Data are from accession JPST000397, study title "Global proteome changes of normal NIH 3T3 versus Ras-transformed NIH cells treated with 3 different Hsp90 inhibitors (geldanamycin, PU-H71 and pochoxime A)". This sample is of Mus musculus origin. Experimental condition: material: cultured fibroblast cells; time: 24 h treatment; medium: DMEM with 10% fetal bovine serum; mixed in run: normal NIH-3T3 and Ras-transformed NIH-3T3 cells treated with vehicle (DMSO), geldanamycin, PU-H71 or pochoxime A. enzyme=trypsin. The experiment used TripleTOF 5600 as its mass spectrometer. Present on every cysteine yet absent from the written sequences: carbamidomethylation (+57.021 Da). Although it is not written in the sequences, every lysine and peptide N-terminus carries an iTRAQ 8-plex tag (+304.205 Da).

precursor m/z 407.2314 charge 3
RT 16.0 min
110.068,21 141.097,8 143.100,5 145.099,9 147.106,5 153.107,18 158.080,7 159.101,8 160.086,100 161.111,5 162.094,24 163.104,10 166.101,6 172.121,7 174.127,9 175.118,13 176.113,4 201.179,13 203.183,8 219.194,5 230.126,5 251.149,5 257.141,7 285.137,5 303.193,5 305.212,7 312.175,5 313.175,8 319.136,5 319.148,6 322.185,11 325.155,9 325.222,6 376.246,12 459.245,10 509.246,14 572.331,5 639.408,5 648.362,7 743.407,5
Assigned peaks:
  175.12 y1
  230.13 y3^2+
  305.21 tag ion
  322.19 y2
  376.25 b1
  459.25 y3
  572.33 y4
  648.36 b4
  743.41 y6
Peptide candidates:
  ATGNLHFR (0.99)
Modified residues: only the fixed ones; Chemical formula: C47[13C]7H86N17[15N]O14; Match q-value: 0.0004; Protein match: Ceramide synthase 5 (Cers5, Q9D6K9); Location: 398-405; Taxon: Mus musculus; Precursor neutral mass: 1218.672 Da